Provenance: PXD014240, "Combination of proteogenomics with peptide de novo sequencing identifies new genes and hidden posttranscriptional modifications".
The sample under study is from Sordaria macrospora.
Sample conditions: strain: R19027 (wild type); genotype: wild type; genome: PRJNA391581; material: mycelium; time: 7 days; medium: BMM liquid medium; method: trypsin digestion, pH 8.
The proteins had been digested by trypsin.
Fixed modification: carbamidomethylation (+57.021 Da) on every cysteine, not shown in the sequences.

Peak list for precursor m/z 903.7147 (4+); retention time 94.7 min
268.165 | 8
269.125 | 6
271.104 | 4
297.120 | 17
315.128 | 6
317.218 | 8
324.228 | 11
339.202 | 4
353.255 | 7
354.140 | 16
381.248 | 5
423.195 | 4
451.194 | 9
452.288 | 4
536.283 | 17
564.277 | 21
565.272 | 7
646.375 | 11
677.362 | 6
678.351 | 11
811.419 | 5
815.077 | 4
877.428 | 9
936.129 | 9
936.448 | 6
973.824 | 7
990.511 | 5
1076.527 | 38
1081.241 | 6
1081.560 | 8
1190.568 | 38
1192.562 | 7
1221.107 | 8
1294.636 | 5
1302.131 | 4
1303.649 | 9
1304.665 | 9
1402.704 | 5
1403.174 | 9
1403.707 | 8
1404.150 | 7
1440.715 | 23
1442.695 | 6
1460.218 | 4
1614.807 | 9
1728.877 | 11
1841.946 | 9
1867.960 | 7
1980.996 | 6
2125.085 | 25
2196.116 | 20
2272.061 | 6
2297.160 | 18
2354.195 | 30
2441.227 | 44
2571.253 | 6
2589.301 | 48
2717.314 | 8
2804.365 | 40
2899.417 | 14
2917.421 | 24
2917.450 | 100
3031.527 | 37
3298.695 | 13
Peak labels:
268.165,GPL internal
297.120,b3-H2O+
315.128,b3+
317.218,y3+
324.228,PLI internal
339.202,AGPL internal
354.140,b4-H2O+
381.248,GPLI internal
451.194,b5-H2O+
564.277,b6-H2O+
646.375,y6+
677.362,b7-H2O+
678.351,b7-NH3+
1076.527,y9+
1190.568,y10+
1221.107,y23++
1294.636,y24++
1303.649,y11+
1402.704,y26++
1440.715,y12+
1867.960,y16+
2125.085,y19+
2196.116,y20+
2297.160,y21+
2354.195,y22+
2441.227,y23+
2571.253,y24-NH3+
2717.314,y25+
2804.365,y26+
2899.417,y27-H2O+
2917.450,y27+
Peptide call: ENAGPLILSEFSGTAGSLKDAIHINPW[Dioxidation]DLTDVAK
Confidence: highly likely
Molecular formula: C160H251N41O54; Theoretical neutral mass: 3610.8155 Da; Mass error: +3.9 ppm; Matched intensity: 64%; Bonds covered: 17 of 33